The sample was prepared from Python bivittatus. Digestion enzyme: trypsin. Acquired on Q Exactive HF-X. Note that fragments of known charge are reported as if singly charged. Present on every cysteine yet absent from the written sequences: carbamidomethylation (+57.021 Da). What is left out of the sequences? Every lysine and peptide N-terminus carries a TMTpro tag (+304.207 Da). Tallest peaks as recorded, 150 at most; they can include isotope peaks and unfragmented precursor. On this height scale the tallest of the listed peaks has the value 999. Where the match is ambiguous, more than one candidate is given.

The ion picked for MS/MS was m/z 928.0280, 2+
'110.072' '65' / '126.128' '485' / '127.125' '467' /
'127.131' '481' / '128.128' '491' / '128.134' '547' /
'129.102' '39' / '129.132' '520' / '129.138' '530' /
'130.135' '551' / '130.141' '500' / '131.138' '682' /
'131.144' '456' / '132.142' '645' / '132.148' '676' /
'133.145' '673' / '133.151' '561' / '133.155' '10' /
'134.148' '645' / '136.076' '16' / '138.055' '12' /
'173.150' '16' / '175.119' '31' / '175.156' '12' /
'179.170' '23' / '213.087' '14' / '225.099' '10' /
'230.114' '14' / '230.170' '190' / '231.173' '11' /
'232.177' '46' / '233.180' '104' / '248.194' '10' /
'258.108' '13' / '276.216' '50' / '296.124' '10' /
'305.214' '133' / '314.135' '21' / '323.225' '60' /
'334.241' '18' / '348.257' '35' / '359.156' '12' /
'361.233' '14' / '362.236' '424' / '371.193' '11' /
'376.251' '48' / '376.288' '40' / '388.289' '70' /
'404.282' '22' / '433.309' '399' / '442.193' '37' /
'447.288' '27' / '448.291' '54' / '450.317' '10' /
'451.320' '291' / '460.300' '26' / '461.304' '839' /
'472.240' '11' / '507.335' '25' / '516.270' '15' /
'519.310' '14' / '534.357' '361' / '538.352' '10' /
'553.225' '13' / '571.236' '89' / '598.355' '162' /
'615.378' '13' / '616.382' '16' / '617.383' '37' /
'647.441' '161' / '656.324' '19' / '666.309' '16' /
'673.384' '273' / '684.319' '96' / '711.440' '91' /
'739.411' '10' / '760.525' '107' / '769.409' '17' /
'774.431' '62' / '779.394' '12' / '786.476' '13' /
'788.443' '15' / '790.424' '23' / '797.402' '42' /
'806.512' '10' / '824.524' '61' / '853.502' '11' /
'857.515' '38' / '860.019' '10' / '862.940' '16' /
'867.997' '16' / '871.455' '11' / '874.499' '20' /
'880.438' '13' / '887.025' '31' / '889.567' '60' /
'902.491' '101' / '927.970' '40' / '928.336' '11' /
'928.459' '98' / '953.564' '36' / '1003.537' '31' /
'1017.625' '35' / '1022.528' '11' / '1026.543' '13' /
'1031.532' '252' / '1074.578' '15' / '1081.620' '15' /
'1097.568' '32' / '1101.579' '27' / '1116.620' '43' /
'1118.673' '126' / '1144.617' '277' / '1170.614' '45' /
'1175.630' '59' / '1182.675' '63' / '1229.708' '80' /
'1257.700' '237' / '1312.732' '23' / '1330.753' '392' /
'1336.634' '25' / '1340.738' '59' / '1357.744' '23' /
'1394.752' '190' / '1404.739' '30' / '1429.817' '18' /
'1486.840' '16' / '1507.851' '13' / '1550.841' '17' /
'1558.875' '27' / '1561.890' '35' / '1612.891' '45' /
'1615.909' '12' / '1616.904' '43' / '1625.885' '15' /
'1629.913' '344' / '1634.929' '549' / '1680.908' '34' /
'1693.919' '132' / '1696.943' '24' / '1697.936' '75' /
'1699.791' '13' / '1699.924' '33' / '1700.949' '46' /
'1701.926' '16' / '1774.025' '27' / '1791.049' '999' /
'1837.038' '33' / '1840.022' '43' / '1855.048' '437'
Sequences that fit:
1. GVPDTQELIM[Oxidation]K, probability 0.99
Explained intensity: 77%
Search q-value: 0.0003
Protein: Kynurenine/alpha-aminoadipate aminotransferase, mitochondrial (AADAT, A0A9F5MYM8)
Location: 305-315
Order not fixed by the main ion series: P3-D4
Peak labels: 126.128 reporter ion; 127.125 reporter ion; 127.131 reporter ion; 128.128 reporter ion; 128.134 reporter ion; 129.132 reporter ion; 129.138 reporter ion; 130.135 reporter ion; 130.141 reporter ion; 131.138 reporter ion; 131.144 reporter ion; 132.142 reporter ion; 132.148 reporter ion; 133.145 reporter ion; 133.151 reporter ion; 133.155 reporter ion; 134.148 reporter ion; 296.124 internal PDT-H2O; 305.214 tag ion; 314.135 internal PDT; 334.241 a1; 359.156 internal TQE; 362.236 b1; 371.193 internal QEL; 433.309 a2; 442.193 internal PDTQ; 451.320 y1; 461.304 b2; 472.240 internal TQEL; 534.357 y2-CH4SO; 571.236 internal PDTQE; 598.355 y2; 647.441 y3-CH4SO; 673.384 b4; 684.319 internal PDTQEL; 711.440 y3; 760.525 y4-CH4SO; 774.431 b5; 806.512 y4-H2O; 824.524 y4; 874.499 a6; 889.567 y5-CH4SO; 902.491 b6; 953.564 y5; 1003.537 a7; 1017.625 y6-CH4SO; 1031.532 b7; 1081.620 y6; 1116.620 a8; 1118.673 y7-CH4SO; 1144.617 b8; 1182.675 y7; 1229.708 a9; 1257.700 b9; 1330.753 y9-CH4SO; 1340.738 b10-CH4SO; 1394.752 y9; 1404.739 b10; 1429.817 y10-CH4SO; 1855.048 parent